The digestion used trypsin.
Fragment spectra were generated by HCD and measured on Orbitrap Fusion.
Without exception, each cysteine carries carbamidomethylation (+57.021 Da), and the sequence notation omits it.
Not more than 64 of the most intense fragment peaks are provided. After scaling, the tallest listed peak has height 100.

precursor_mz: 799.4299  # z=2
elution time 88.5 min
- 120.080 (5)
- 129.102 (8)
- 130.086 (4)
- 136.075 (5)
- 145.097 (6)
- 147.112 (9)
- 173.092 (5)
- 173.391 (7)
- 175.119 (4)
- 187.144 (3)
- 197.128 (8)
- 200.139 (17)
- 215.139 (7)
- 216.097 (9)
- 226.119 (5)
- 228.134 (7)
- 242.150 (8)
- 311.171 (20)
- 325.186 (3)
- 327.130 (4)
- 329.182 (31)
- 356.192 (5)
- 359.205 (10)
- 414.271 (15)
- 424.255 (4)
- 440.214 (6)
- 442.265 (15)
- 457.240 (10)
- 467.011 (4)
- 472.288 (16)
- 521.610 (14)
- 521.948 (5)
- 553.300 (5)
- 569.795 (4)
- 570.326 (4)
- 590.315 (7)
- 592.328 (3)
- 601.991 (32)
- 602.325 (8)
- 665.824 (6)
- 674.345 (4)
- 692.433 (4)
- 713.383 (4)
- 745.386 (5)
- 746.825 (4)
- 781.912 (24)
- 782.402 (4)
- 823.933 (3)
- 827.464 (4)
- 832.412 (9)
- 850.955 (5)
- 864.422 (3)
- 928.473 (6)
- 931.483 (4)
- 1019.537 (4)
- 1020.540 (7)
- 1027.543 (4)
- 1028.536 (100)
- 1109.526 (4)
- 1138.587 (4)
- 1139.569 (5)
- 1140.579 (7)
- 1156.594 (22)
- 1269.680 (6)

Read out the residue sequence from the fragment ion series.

Precursor m/z 799.4299, charge 2+, neutral mass 1596.845 Da.

y series (read from the C-terminus; start 19.018, water plus a proton):
y1 175.119: +156.101 = R
y3 359.205: +184.086 = a gap consistent with P + S
y4 472.288: +113.083 = L/I
y6 674.345: +202.057 = a gap consistent with D + S
y7 745.386: +71.041 = A
y8 832.412: +87.026 = S
y9 931.483: +99.071 = V
y10 1028.536: +97.053 = P
y11 1156.594: +128.058 = Q
y12 1269.680: +113.086 = L/I
From the last y ion to the whole peptide (MH+): 328.17 = residues left unassigned

Reading the b ions from the N-terminus, with a proton (1.007) as the start:
b2 215.139: +214.132 = a gap consistent with L/I + T
b3 329.182: +114.043 = N
b4 442.265: +113.083 = L/I
b5 570.326: +128.061 = Q

The steps fix [214.132 Da]NLQPVSA[202.057 Da]L[184.086 Da]R, where a mass stands for residues that they leave open. Any L could be I.

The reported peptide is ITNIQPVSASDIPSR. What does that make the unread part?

Gap 214.132 -> IT (214.132)
Gap 202.057 -> SD (202.059)
Gap 184.086 -> PS (184.085)
Whole peptide: calculated 1596.847 Da, measured 1596.845.

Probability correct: 0.99
Peak assignments:
- 1028.536: y10
- 329.182: b3
- 1156.594: y11
- 311.171: b3-H2O
- 200.139: int. NI-CO
- 472.288: y4
- 442.265: b4
- 414.271: a4
- 457.240: y9-H2O^2
- 359.205: y3
- 216.097: int. TN
- 832.412: y8
- 197.128: b2-H2O
- 242.150: int. IQ
- 215.139: b2
- 228.134: int. NI
- 1269.680: y12
- 553.300: b5-NH3
- 356.192: int. NIQ
- 1139.569: y11-NH3
- 745.386: y7
- 226.119: int. QP
- 931.483: y9
- 569.795: y11-H2O^2
- 175.119: y1
- 570.326: b5
- 424.255: b4-H2O
- 1138.587: y11-H2O
- 674.345: y6
- 325.186: int. QPV
- 187.144: a2